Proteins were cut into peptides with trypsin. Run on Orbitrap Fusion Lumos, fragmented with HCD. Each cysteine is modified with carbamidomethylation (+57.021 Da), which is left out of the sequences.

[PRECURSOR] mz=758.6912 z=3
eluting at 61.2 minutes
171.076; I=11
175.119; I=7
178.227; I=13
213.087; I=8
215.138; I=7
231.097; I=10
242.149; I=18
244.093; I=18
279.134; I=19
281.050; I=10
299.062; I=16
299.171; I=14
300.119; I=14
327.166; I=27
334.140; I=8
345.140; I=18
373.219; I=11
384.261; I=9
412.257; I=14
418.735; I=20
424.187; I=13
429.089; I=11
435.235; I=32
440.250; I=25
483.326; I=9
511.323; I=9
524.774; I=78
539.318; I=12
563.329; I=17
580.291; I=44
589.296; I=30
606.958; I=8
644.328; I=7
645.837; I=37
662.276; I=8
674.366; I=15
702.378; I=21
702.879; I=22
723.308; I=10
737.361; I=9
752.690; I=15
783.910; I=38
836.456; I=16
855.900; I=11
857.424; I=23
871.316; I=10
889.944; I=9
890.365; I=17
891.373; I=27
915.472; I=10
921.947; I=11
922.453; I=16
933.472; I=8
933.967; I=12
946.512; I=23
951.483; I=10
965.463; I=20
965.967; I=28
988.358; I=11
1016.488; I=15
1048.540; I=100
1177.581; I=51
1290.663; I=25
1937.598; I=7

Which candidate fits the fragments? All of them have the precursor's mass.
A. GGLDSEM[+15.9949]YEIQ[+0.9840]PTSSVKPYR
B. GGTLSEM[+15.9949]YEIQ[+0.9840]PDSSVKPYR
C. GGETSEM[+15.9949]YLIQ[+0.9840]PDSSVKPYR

C, peptide GGETSEM[+15.9949]YLIQ[+0.9840]PDSSVKPYR. Match counts for b and y ions: 5 for A, 12 for B and 20 for C.

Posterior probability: 0.99
Assigned peaks: y1+ (175.119), int. PD (213.087), int. ET (231.097), b3+ (244.093), int. PDS (300.119), b4+ (345.140), int. SVKP (412.257), y7++ (418.735), int. M[+15.9949]YL (424.187), y3+ (435.235), y9++ (524.774), y4+ (563.329), y10-H2O++ (580.291), y10++ (589.296), y11++ (645.837), y12++ (702.378), y12++ M+1 (702.879), precursor-CH4SO+++ (737.361), precursor-H2O+++ (752.690), y13++ (783.910), y7+ (836.456), y14++ (857.424), b8+ (871.316), y15-CH4SO++ (889.944), y15++ (921.947), y15++ M+1 (922.453), y8-H2O+ (933.472), y8+ (951.483), y16++ (965.463), y16++ M+1 (965.967), y9+ (1048.540), y10+ (1177.581), y11+ (1290.663)